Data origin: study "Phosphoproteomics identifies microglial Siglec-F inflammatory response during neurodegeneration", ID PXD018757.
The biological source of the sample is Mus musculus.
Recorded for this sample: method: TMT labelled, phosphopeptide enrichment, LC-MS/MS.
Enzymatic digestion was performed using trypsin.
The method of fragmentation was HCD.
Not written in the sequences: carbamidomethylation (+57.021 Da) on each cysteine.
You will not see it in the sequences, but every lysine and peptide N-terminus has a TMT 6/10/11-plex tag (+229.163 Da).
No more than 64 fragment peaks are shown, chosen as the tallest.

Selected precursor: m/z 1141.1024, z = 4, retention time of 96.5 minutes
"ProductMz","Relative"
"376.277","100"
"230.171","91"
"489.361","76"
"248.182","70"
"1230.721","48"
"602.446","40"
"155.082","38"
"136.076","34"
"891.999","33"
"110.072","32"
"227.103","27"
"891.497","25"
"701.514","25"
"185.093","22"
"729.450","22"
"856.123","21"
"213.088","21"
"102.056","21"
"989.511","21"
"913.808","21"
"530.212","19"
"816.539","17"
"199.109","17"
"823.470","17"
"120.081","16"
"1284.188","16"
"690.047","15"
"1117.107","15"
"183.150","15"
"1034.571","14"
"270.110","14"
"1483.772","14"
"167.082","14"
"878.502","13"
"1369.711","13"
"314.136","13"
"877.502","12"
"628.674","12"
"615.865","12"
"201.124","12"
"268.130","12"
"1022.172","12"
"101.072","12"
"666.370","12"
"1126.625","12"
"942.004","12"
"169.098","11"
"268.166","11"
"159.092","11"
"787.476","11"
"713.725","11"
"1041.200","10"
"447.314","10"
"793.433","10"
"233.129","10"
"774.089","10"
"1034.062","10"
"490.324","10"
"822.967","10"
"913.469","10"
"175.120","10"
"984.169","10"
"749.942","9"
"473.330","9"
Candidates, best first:
1. FLELS[Phospho]KEDELHPELESLDGDLDPGLPSTEDVILK selected as M+1: 90%
Modified residues: phosphorylation on S5
Elemental formula: C192[13C]12H327N41[15N]3O70P
Bond coverage: 7 of 33
Protein match: ARF GTPase-activating protein GIT1 (Git1, Q68FF6)
Order taken from the database: F1-L2, E3-L25, P26-E29
Marked peaks:
y1+ 376.28
y2+ 489.36
y3+ 602.45
y4+ 701.51
y5+ 816.54
y9+ 1230.72
y9++ 615.87
b2+ 490.32
b10-H3PO4++ 822.97
b11-H3PO4++ 891.50
PGL internal 268.17
DPG internal 270.11
PSTED internal 530.21
immonium E 102.06
immonium H 110.07
immonium F 120.08
cleaved tag 230.17
b10-H3PO4++ isotope 823.47
b11-H3PO4++ isotope 892.00